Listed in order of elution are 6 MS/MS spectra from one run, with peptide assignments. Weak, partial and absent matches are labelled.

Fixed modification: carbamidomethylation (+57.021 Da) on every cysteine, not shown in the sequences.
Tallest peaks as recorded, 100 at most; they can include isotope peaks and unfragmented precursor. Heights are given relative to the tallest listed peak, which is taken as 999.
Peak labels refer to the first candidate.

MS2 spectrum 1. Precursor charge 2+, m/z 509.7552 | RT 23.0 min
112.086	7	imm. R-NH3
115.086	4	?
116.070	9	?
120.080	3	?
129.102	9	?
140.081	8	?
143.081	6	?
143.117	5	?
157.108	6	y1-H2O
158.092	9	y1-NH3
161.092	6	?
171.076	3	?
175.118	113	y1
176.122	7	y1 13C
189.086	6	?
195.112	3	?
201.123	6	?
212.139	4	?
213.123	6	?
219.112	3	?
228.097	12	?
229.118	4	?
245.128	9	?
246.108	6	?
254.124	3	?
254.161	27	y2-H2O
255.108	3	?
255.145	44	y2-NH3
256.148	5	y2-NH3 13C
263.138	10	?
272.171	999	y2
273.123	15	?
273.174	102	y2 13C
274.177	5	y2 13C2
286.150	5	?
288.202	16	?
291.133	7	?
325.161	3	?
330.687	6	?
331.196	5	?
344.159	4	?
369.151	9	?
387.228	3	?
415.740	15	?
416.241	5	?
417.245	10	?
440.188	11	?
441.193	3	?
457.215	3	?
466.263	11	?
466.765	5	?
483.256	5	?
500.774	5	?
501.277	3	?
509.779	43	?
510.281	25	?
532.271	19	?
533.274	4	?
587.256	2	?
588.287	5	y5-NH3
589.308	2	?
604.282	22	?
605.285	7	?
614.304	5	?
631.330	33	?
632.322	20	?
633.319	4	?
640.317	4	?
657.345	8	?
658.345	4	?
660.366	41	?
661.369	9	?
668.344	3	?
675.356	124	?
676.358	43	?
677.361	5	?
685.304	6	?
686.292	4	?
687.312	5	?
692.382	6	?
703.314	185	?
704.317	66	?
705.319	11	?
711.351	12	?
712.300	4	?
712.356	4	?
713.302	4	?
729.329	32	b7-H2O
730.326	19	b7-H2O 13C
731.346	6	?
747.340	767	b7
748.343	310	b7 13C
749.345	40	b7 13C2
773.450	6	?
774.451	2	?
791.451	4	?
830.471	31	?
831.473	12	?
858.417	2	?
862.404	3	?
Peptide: NNGKMTTPR
Chance of being right: 0.35
Probable second peptide in the scan: STGIKDELR (2+, m/z 509.78): b2 189.086, b3 246.108, y2 288.202, y3 417.245, y4 532.271, y5 660.366, y6 773.450, y7 830.471

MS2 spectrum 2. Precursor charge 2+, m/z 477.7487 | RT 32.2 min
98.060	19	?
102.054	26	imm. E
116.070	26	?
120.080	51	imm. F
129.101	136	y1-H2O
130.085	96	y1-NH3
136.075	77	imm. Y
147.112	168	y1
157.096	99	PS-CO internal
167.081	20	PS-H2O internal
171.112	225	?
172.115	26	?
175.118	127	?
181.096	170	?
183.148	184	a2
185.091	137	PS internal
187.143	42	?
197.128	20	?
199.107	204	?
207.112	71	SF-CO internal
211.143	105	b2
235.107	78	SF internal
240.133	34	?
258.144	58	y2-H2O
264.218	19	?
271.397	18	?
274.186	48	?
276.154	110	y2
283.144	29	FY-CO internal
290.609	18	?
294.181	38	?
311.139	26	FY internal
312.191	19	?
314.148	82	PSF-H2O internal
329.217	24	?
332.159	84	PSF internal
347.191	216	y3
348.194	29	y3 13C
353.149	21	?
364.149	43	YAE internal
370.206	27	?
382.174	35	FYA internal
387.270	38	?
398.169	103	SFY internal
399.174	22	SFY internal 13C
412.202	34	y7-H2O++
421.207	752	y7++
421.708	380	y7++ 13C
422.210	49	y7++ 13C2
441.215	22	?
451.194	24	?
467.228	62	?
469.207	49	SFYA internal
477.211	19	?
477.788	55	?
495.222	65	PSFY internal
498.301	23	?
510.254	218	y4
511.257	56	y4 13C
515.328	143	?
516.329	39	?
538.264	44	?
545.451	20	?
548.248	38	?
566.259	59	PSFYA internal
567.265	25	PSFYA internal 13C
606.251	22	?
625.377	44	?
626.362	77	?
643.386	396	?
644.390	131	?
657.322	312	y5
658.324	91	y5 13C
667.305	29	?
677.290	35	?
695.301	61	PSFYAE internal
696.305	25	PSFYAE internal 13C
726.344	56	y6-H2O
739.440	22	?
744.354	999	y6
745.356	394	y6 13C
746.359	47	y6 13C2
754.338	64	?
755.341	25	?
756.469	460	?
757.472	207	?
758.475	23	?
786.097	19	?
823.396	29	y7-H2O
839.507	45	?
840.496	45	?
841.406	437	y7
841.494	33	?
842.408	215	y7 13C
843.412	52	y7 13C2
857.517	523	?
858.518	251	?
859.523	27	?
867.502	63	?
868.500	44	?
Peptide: LPSFYAEK
Chance of being right: 0.99
PTMs: none
Error: -3.1 ppm
Explained intensity: 61%
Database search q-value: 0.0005
Organism: Flavobacterium johnsoniae
Probable second peptide in the scan: PTIQQLVR (2+, m/z 477.79): y1 175.118, b2 199.107, y2 274.186, b3 312.191, y3 387.270, y4 515.328, y5 643.386, y6 756.469, y7 857.517

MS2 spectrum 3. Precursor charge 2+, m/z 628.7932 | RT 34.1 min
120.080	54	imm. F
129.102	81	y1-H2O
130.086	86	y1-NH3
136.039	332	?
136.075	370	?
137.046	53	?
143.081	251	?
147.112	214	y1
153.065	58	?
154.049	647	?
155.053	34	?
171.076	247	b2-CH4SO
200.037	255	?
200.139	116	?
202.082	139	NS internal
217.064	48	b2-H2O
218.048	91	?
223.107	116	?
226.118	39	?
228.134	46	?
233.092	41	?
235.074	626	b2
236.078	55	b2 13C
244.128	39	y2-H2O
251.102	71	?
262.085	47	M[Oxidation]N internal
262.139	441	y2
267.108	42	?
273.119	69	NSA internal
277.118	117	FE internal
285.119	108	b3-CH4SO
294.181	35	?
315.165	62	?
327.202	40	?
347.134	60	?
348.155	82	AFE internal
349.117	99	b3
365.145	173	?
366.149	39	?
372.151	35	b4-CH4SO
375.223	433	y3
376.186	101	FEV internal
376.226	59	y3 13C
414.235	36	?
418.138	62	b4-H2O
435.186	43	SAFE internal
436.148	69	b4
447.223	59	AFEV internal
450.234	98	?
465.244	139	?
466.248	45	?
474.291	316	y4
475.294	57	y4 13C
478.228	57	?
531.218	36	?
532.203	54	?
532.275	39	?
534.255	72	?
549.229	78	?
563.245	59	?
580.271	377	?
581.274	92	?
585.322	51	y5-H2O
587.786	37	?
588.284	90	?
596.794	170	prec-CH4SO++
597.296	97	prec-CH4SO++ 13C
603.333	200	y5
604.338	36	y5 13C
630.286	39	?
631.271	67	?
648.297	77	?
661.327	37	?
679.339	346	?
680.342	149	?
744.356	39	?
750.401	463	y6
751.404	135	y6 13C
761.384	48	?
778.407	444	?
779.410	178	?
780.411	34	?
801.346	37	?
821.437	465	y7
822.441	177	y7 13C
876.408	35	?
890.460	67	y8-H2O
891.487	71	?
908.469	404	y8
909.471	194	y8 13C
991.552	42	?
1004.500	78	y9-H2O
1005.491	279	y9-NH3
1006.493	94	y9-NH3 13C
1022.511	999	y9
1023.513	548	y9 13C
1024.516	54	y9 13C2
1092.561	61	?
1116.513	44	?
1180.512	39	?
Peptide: SM[Oxidation]NSAFEVLDK
Chance of being right: 0.99
PTMs: oxidation on M2
Error: -2.9 ppm
Explained intensity: 58%
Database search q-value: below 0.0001
Organism: Flavobacterium johnsoniae

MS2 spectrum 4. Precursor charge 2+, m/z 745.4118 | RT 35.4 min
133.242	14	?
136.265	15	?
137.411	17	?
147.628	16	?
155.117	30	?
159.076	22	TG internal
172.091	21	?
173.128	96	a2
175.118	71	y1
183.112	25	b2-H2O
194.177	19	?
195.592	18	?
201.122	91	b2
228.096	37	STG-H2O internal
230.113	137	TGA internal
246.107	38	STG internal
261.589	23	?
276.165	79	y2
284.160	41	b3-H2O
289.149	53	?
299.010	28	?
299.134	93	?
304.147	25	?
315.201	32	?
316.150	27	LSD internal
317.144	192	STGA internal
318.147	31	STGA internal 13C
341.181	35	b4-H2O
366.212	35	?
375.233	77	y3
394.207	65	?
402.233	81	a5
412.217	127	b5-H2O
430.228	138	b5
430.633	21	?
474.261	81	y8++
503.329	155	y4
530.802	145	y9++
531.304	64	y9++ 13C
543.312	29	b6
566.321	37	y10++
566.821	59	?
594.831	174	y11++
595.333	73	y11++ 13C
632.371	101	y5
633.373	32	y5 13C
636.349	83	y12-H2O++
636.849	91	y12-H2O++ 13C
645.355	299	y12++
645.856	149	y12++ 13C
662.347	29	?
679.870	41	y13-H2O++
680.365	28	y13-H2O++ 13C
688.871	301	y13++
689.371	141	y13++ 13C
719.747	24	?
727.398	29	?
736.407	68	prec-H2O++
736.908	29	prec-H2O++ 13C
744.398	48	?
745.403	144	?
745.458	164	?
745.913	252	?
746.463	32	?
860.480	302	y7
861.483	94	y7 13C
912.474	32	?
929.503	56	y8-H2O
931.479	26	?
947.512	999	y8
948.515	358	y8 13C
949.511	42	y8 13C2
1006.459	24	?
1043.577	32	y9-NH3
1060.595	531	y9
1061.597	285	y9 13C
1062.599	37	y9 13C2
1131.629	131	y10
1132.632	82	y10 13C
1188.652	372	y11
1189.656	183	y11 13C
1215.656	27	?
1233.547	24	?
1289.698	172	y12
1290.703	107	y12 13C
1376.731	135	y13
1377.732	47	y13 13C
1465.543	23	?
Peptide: ISTGALSDLEKVTR
Chance of being right: 0.99
PTMs: none
Error: -3.8 ppm
Explained intensity: 84%
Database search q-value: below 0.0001
Organism: Flavobacterium johnsoniae

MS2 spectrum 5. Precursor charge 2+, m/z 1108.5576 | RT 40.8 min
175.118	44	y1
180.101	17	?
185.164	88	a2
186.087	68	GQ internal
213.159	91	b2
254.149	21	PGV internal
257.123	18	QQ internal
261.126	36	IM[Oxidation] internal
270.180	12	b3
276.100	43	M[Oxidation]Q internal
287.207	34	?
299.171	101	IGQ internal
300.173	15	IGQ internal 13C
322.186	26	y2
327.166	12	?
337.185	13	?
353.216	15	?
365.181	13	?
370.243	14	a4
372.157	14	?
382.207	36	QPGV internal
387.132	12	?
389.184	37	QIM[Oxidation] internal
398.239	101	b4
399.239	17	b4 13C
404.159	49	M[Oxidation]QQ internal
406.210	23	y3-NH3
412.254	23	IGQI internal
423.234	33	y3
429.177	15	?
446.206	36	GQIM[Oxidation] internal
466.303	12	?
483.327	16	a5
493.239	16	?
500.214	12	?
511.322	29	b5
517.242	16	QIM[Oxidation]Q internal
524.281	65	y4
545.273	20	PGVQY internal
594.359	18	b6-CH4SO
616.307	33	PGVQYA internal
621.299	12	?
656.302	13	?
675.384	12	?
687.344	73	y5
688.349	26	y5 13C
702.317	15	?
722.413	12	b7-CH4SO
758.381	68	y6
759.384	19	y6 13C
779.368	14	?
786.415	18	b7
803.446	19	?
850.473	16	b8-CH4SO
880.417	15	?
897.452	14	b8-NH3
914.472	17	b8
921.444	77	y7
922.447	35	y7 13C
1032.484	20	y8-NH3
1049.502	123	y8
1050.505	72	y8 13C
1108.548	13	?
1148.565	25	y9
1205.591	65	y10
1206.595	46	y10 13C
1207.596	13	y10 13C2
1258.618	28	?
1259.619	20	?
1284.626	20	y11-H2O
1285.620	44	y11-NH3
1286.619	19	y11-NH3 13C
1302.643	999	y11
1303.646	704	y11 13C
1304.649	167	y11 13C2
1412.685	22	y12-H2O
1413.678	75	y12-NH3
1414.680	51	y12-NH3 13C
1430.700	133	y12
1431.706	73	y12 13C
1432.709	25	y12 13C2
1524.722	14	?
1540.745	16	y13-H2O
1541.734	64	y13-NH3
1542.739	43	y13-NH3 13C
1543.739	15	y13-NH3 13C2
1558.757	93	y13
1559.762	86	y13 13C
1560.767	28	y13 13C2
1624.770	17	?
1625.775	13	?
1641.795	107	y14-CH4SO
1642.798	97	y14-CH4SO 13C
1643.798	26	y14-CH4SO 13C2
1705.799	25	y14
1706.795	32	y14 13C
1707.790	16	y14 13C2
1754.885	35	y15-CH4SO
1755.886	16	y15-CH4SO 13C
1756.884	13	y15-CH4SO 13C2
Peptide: VIGQIM[Oxidation]QQPGVQYAYTTFR
Chance of being right: 0.99
PTMs: oxidation on M6
Error: -4.0 ppm
Explained intensity: 93%
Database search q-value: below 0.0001
Organism: Flavobacterium johnsoniae

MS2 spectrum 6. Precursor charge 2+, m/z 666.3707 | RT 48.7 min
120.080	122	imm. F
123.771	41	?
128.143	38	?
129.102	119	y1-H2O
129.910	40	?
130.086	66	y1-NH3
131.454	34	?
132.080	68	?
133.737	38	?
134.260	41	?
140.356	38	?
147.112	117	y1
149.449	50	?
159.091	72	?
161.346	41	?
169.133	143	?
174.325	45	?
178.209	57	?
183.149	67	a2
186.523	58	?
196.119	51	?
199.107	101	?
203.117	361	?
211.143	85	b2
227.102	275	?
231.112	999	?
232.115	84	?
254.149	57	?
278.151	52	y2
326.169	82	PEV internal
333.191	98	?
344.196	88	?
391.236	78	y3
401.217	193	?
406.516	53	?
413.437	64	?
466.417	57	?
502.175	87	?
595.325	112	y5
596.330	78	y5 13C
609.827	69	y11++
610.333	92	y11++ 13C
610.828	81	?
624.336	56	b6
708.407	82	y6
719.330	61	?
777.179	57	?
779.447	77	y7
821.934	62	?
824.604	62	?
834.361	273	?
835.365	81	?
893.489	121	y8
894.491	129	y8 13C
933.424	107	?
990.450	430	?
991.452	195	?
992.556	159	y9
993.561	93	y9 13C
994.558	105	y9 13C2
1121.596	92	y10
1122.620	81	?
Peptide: LPEVNAIGFLMK
Chance of being right: 0.99
PTMs: none
Error: -3.8 ppm
Explained intensity: 30%
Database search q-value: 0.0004
Organism: Flavobacterium johnsoniae

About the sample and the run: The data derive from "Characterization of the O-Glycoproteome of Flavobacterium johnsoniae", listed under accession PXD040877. Origin (species): Flavobacterium johnsoniae UW101. Sample details: strain: UW101; extract: SDS-PAGE gel bands, trypsin digest. The sample was digested using trypsin. These spectra were measured on Orbitrap Fusion Lumos.